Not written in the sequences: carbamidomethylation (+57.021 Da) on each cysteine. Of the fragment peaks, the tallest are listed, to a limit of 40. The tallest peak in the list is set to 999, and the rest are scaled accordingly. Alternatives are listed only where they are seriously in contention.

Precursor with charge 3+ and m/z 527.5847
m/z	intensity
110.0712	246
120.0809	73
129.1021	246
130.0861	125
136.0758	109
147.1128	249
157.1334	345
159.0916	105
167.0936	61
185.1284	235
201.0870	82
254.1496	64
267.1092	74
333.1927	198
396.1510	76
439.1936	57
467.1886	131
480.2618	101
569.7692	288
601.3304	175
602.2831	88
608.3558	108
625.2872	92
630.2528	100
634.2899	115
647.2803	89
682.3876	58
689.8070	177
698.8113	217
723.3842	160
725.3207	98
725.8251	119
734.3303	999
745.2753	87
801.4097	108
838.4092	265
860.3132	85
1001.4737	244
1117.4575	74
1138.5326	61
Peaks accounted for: {"110.0712": "imm(H)", "120.0809": "imm(F)", "129.1021": "y1-H2O", "130.0861": "y1-NH3", "136.0758": "imm(Y)", "147.1128": "y1", "157.1334": "a2", "159.0916": "imm(W)", "185.1284": "b2", "201.0870": "int AE", "267.1092": "int EH", "333.1927": "y2", "396.1510": "int EEH", "467.1886": "int AEEH", "480.2618": "y3", "569.7692": "y8^2+", "608.3558": "y4", "625.2872": "y9-H2O^2+", "634.2899": "y9^2+", "689.8070": "y10-H2O^2+", "698.8113": "y10^2+", "723.3842": "y5", "725.3207": "b6-H2O", "734.3303": "y11^2+", "838.4092": "y6", "1001.4737": "y7", "1138.5326": "y8"}
Candidate: IAEEHYN(deam)DKFWK - 0.99
Chemical formula: C74H101N17O22; Error: +1.0 ppm; Explained intensity: 82%; Bonds covered: 11 of 11; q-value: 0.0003; Precursor neutral mass: 1579.732 Da

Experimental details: The sample under study is from Scophthalmus maximus. Digestion enzyme: trypsin. MS instrument: Q Exactive HF | fragmentation: HCD.